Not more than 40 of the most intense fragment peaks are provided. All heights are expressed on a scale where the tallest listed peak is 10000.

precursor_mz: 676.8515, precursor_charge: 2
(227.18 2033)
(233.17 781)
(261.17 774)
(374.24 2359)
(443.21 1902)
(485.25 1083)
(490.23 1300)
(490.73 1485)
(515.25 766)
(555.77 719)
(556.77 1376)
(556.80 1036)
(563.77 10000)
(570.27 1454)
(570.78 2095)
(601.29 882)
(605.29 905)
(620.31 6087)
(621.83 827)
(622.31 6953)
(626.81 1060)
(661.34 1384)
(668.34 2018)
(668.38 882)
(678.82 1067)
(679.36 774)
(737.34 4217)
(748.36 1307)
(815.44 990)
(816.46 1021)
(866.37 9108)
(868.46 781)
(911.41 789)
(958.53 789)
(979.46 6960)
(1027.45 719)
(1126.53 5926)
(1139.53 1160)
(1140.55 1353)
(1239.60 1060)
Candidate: ILFLEDHYFR 99%
Mods: none; Elemental formula: C66H93N15O16; Error: -3.0 ppm; Matched intensity: 71%; Backbone bonds with an ion: 7 of 9
Peak annotations: 227.18 b2; 374.24 b3; 485.25 y3; 490.23 y7²⁺; 490.73 y7²⁺ isotope; 563.77 y8²⁺; 605.29 y4-NH3; 620.31 y9²⁺; 622.31 y4; 668.34 prec-NH3²⁺; 737.34 y5; 866.37 y6; 868.46 b7; 979.46 y7; 1126.53 y8; 1239.60 y9

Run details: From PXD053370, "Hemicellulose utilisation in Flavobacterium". The sample was obtained from Flavobacterium sp. F52. Sample conditions: strain: DSM2064 (UW101); material: whole cells; medium: minimal A medium with glucose. Protein cleavage by trypsin. Acquired on Orbitrap Fusion.